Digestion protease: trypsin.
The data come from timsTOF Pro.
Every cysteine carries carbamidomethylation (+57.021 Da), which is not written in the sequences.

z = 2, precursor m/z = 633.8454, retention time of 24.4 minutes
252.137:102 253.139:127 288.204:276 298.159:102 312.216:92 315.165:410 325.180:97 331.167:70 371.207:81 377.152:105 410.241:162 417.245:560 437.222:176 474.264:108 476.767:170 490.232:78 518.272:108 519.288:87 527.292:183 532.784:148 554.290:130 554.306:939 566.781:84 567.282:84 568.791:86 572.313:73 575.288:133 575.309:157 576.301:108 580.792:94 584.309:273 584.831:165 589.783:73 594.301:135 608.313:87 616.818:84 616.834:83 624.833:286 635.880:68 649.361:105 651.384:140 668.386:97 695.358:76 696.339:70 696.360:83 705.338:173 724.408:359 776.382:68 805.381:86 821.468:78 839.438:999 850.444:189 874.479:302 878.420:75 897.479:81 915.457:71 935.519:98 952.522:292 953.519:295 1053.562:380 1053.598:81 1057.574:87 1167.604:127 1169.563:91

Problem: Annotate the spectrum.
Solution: 288.20 y2; 315.17 b3; 410.24 b4-H2O; 417.25 y3; 476.77 y8++; 527.29 y9++; 554.31 y4; 575.31 y10-H2O++; 584.31 y10++; 624.83 precursor-H2O++; 696.36 b7-NH3; 724.41 y6; 839.44 y7; 850.44 b8; 952.52 y8; 953.52 y8 13C; 1053.56 y9; 1167.60 y10

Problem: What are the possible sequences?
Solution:
1. VNTLDGIHEIR, 99%